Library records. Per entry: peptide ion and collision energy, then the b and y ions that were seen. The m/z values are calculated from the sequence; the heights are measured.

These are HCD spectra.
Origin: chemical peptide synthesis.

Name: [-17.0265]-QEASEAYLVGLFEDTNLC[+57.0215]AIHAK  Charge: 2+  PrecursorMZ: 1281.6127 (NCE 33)
147.113 1 y1
218.150 4 y2
241.082 1 b2
312.119 6 b3
355.209 17 y3
399.151 12 b4
468.293 6 y4
528.194 34 b5
539.330 6 y5
599.231 100 b6
699.361 9 y6
762.294 41 b7
812.445 3 y7
844.427 1 y15 2+
875.378 12 b8
926.488 4 y8
974.447 4 b9
1027.535 8 y9
1031.468 3 b10
1142.562 5 y10
1271.605 8 y11
1418.673 15 y12
1420.663 3 b13
1531.757 5 y13
1588.779 30 y14
1687.847 10 y15
1800.931 4 y16
1963.995 1 y17

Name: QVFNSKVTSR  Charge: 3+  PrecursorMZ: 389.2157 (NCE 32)
175.119 14 y1
182.103 1 y3 2+
228.134 2 b2
262.151 10 y2
295.685 6 y5 2+
339.201 12 y6 2+
363.199 74 y3
396.222 27 y7 2+
462.267 100 y4
469.756 27 y8 2+
519.291 3 y9 2+
590.362 20 y5
677.394 30 y6
791.437 11 y7

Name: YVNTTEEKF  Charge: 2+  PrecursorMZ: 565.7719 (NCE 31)
166.086 9 y1
263.139 41 b2
294.181 18 y2
377.182 7 b3
423.224 14 y3
552.266 12 y4
653.314 16 y5
754.362 17 y6
868.405 100 y7
967.473 18 y8

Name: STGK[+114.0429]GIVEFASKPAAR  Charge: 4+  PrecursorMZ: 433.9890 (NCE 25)
175.119 3 y1
189.087 22 b2
207.627 8 y4 2+
244.627 3 b4 2+
246.156 1 y2
271.674 3 y5 2+
273.138 1 b5 2+
283.164 4 y8 3+
315.190 9 y6 2+
317.193 4 y3
329.680 4 b6 2+
350.709 32 y7 2+
359.201 7 y10 3+
379.214 2 b7 2+
414.246 53 y4
424.243 90 y8 2+
488.246 5 b4
488.764 92 y9 2+
496.616 18 y13 3+
515.623 35 y14 3+
538.298 100 y10 2+
542.341 9 y5
545.268 6 b5
549.306 9 y15 3+
594.840 7 y11 2+
623.351 56 y12 2+
629.373 22 y6
658.352 29 b6
660.351 2 b12 2+
700.410 16 y7
744.420 1 y13 2+
757.420 7 b7
847.478 8 y8
886.463 3 b8
976.521 2 y9

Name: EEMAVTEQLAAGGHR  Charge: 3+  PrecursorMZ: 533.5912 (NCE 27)
175.119 11 y1
259.092 24 b2
284.651 4 y6 2+
369.199 10 y3
390.133 5 b3
405.222 9 y8 2+
426.221 36 y4
469.744 13 y9 2+
497.258 50 y5
520.268 100 y10 2+
560.238 4 b5
568.295 76 y6
569.802 86 y11 2+
605.320 65 y12 2+
670.841 43 y13 2+
681.379 28 y7
809.438 24 y8
918.387 10 b8
938.480 9 y9
1039.528 10 y10

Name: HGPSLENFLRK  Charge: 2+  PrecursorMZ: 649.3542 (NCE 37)
147.113 7 y1
195.088 100 b2
303.214 4 y2
379.172 2 b4
416.298 3 y3
492.257 2 b5
552.314 6 y9 2+
563.366 4 y4
576.301 11 b10 2+
580.825 11 y10 2+
621.299 2 b6
677.409 17 y5
735.342 3 b7
806.452 17 y6
882.410 3 b8
919.536 11 y7
1006.568 16 y8
1103.621 62 y9
1160.642 73 y10

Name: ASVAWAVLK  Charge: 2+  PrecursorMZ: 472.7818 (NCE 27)
147.113 5 y1
159.076 18 b2
258.145 9 b3
260.197 8 y2
308.694 2 y5 2+
329.182 5 b4
359.265 5 y3
393.747 11 y7 2+
430.302 11 y4
437.263 1 y8 2+
515.261 1 b5
616.382 53 y5
687.419 100 y6
786.487 42 y7
873.519 12 y8

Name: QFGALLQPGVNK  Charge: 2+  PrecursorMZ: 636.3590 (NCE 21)
147.113 3 y1
261.156 16 y2
276.134 21 b2
333.156 4 b3
360.224 1 y3
404.193 9 b4
417.246 2 y4
434.766 4 y8 2+
470.285 1 y9 2+
498.795 3 y10 2+
514.298 100 y5
517.277 11 b5
572.330 3 y11 2+
630.361 12 b6
642.357 40 y6
755.441 47 y7
758.420 13 b7
868.525 23 y8
939.562 4 y9
996.584 30 y10
1011.562 3 b10
1143.652 2 y11

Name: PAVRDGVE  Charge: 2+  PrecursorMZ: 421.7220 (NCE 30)
148.060 78 y1
169.097 28 b2
247.129 7 y2
270.150 16 b5 2+
298.661 18 b6 2+
348.195 19 b7 2+
539.294 16 b5
575.278 12 y5
596.315 37 b6
674.347 54 y6
695.383 60 b7
745.384 100 y7

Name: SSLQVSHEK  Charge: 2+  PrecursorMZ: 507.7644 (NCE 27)
147.113 19 y1
175.071 33 b2
276.155 16 y2
288.155 14 b3
364.190 12 y6 2+
413.214 14 y3
416.214 22 b4
420.732 87 y7 2+
464.248 37 y8 2+
500.246 71 y4
515.282 7 b5
599.315 97 y5
602.314 3 b6
727.373 100 y6
840.457 47 y7
868.416 10 b8
927.489 4 y8

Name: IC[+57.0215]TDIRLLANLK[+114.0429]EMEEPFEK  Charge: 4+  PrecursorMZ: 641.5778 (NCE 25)
147.113 11 y1
274.122 33 b2
455.205 7 y7 2+
490.197 29 b4
493.279 5 b8 2+
509.289 14 b12 3+
520.277 21 y4
528.797 6 b9 2+
552.303 13 b13 3+
585.819 13 b10 2+
638.997 7 b15 3+
640.795 9 y9 2+
692.038 99 y16 3+
764.063 84 y18 3+
778.362 19 y6
817.407 100 y19 3+
909.402 24 y7
1038.445 33 y8
1170.630 7 b10

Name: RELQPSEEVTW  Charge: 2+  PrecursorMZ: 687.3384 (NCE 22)
205.097 39 y1
306.145 88 y2
399.235 3 b3
405.213 4 y3
485.235 17 b8 2+
527.294 52 b4
534.256 3 y4
534.770 28 b9 2+
585.293 61 b10 2+
624.346 1 b5
711.378 3 b6
840.421 12 b7
847.383 28 y7
969.464 31 b8
975.442 2 y8
1068.532 100 b9
1169.580 55 b10

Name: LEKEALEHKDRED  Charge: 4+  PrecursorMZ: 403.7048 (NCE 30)
134.045 14 y1
243.134 10 b2
331.659 14 y5 2+
400.188 100 y6 2+
419.188 22 y3
457.228 26 y11 3+
464.710 22 y7 2+
500.243 24 y12 3+
521.252 34 y8 2+
534.215 50 y4
556.770 70 y9 2+
571.309 8 b5
621.291 100 y10 2+
662.310 62 y5
685.339 10 y11 2+
799.369 22 y6
928.412 8 y7